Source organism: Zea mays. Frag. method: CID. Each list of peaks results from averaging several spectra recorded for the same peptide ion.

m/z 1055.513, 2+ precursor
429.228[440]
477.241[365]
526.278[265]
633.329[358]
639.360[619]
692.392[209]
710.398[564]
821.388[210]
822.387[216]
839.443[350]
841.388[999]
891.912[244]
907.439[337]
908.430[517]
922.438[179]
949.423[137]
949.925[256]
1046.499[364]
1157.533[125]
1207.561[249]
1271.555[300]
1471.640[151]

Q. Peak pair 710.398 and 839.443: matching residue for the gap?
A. Measured gap 129.045 versus residue mass 129.043: a match to glutamate (E).

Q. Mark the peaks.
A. 477.241 is y5, 633.329 is y7, 821.388 is y9, 922.438 is y10, 1271.555 is y13, 1471.640 is y15, 841.388 is y17++, 891.912 is y18++, 949.423 is y19++, 429.228 is b4, 526.278 is b5, 639.360 is b6, 710.398 is b7, 839.443 is b8, 692.392 is b7-H2O, 1046.499 is p-H2O++, 822.387 is y9 isotope, 949.925 is y19++ isotope

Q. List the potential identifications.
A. VLDTPIAEN[Deamidated]SFTGMGVGAAMK
P(correct): 99%

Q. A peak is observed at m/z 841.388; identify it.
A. The ion y17++ accounts for m/z 841.388: the last 17 residues (PIAENSFTGMGVGAAMK), charge 2+.

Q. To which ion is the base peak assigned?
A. m/z 841.388 is y17++: the last 17 residues (PIAENSFTGMGVGAAMK), charge 2+.

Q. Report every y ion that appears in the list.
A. y5, y7, y9, y10, y13, y15, y17, y18 and y19.

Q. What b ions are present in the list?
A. b4, b5, b6, b7 and b8.